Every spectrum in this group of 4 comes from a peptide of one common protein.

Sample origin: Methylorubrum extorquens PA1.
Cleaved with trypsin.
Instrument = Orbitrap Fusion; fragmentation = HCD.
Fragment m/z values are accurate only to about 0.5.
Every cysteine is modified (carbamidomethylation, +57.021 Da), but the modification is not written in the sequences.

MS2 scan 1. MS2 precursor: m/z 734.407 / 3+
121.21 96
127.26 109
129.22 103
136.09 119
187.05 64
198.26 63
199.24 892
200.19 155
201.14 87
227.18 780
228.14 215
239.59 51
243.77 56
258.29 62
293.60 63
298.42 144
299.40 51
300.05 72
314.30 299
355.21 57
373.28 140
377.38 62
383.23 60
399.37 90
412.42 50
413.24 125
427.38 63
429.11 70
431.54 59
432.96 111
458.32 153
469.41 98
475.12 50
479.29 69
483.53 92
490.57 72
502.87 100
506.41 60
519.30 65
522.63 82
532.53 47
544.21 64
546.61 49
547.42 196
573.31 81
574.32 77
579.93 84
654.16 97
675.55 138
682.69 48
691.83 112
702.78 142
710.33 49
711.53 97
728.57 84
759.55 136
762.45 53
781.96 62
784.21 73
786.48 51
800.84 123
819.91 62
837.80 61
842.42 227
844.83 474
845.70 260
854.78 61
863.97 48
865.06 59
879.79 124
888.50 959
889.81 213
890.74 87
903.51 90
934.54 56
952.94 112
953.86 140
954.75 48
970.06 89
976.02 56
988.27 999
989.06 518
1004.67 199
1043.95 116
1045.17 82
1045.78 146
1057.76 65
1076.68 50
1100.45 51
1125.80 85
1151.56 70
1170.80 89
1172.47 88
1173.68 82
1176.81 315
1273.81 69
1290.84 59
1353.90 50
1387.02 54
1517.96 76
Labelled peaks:
675.55: y6
1004.67: y9 +DTL
502.87: y9(2+)
1176.81: y11 +TA
1517.96: y14 +DLI
759.55: y14(2+)
844.83: y16(2+) +GL
952.94: y18(2+) +ES
988.27: y19(2+) +A
227.18: b2 +IL
298.42: b3 +A
427.38: b4 +E
129.22: y1-H2O
1057.76: y10-H2O
579.93: y11-H2O(2+)
199.24: a2
399.37: a4
728.57: prec-H2O(3+)
Possible identities: {"ILAESGLDLITADTLTEAARK": "99%"}

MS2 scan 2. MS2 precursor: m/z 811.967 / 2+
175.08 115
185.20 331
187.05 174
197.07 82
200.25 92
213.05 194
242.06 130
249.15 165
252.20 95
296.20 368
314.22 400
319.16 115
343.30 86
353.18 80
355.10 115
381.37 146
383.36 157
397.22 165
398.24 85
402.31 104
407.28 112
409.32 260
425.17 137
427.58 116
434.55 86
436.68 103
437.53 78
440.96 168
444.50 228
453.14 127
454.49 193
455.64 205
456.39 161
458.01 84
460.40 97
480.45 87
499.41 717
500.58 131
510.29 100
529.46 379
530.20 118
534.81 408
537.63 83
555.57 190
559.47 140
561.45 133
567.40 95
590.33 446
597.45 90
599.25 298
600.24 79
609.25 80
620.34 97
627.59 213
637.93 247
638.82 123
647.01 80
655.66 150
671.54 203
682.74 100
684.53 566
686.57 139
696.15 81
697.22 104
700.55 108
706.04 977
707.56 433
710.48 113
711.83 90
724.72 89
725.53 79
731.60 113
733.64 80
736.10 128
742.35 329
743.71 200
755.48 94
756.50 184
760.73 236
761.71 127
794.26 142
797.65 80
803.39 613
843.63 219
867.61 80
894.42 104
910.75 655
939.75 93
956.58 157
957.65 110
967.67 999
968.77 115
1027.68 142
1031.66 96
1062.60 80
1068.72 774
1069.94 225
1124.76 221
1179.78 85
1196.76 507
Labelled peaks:
175.08: y1 +R
402.31: y3 +VQ
499.41: y4 +P
627.59: y5 +K
684.53: y6 +G
910.75: y8 +PE
967.67: y9 +G
1068.72: y10 +T
534.81: y10(2+)
1196.76: y11 +Q
655.66: y12(2+) +L
706.04: y13(2+) +T
314.22: b3 +LVT
555.57: b5 +LQ
1124.76: b11
409.32: b4-H2O
185.20: a2
803.39: prec-H2O(2+)
500.58: y4+i
968.77: y9+i
Possible identities: {"LVTLQTGPEGKPVQR": "99%"}

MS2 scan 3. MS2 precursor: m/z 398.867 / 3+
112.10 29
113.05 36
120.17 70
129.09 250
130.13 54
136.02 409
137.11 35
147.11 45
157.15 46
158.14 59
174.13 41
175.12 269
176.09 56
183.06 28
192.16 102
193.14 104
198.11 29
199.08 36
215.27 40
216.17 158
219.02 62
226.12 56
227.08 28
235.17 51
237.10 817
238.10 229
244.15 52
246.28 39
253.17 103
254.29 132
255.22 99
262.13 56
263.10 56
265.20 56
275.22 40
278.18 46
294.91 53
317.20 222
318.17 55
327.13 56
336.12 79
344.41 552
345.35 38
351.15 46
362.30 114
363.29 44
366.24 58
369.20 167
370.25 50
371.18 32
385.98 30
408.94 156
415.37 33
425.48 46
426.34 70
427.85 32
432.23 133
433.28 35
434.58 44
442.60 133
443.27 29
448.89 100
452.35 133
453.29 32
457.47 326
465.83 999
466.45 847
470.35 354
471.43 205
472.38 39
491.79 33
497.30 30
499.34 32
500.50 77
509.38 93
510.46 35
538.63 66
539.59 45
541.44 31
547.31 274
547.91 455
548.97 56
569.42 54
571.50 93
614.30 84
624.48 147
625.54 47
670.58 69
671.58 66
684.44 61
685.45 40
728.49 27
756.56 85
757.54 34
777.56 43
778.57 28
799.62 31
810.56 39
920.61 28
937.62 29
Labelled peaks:
175.12: y1 +R
246.28: y2 +A
317.20: y3 +A
432.23: y4 +D
344.41: y6(2+) +VR
408.94: y7(2+) +E
465.83: y8(2+) +N
547.31: y9(2+) +Y
265.20: b2 +TY
237.10: a2
351.15: a3
136.02: imm. Y
433.28: y4+i
Possible identities: {"TYNEVRDAAR": "99%"}

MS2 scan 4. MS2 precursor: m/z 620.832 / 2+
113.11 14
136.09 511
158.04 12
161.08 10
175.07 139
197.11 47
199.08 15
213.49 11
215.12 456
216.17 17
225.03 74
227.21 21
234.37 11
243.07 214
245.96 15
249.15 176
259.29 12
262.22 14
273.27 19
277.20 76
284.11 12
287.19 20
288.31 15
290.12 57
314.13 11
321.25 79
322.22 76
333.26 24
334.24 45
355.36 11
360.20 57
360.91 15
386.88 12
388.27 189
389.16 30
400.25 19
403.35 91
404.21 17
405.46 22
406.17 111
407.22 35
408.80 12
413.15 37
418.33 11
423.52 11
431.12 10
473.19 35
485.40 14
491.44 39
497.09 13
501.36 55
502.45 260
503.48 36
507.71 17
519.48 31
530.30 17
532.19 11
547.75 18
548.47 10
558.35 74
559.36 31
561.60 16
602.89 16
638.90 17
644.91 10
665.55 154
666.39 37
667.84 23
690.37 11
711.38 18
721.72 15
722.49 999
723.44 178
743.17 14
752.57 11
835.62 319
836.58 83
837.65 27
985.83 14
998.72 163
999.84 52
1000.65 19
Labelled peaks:
175.07: y1 +R
290.12: y2 +D
403.35: y3 +L
502.45: y4 +V
665.55: y5 +Y
333.26: y5(2+)
722.49: y6 +G
835.62: y7 +L
998.72: y8 +Y
243.07: b2 +EL
406.17: b3 +Y
519.48: b4 +L
388.27: b3-H2O
501.36: b4-H2O
558.35: b5-H2O
215.12: a2
491.44: a4
136.09: imm. Y
389.16: b3-H2O+i
404.21: y3+i
407.22: b3+i
503.48: y4+i
559.36: b5-H2O+i
666.39: y5+i
723.44: y6+i
836.58: y7+i
999.84: y8+i
Possible identities: {"ELYLGYVLDR": "99%"}

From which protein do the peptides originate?
Succinate--CoA ligase [ADP-forming] subunit beta (mtkA, A0A1S1P402).

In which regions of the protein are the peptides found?
TYNEVRDAAR (65-74), LVTLQTGPEGKPVQR (81-95), ELYLGYVLDR (107-116), ILAESGLDLITADTLTEAARK (360-380).

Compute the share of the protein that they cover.
Together they cover 56 out of 390 residues (14%).